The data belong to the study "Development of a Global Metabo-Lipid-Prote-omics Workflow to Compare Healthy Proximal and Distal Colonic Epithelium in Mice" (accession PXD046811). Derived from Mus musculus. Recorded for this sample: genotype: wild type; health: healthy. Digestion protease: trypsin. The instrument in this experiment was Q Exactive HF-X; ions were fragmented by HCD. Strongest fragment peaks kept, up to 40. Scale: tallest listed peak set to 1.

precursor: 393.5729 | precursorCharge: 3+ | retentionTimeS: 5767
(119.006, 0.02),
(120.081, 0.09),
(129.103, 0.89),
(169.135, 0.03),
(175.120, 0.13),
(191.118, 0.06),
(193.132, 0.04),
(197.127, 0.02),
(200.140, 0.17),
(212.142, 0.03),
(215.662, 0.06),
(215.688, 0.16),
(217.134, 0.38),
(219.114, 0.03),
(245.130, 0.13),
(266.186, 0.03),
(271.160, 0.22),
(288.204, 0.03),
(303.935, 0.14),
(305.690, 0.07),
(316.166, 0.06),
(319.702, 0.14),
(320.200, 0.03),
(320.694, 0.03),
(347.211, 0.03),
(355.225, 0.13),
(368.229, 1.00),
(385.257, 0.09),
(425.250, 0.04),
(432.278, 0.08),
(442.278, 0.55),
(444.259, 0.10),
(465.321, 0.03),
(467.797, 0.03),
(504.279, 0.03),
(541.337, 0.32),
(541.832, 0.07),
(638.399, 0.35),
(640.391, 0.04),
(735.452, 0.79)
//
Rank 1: PFAKPPVGPLR (almost certain)
Modifications: none | Chemical formula: C57H91N15O12 | Calculated monoisotopic mass: 1177.6972 Da | Error: -0.2 ppm | Measured neutral mass: 1177.697 Da | Cleavage: one end was not made by the enzyme
Marked peaks: 175.120: y1; 288.204: y2; 385.257: y3; 193.132: y3^2+; 442.278: y4; 638.399: y6; 319.702: y6^2+; 735.452: y7; 368.229: y7^2+; 432.278: y8^2+; 467.797: y9^2+; 245.130: b2; 316.166: b3; 444.259: b4; 271.160: b5^2+; 425.250: y4-NH3; 217.134: a2; 169.135: internal PV-CO; 191.118: internal FA-CO; 197.127: internal PV; 200.140: internal AK; 219.114: internal FA; 347.211: internal FAK; 120.081: imm(F)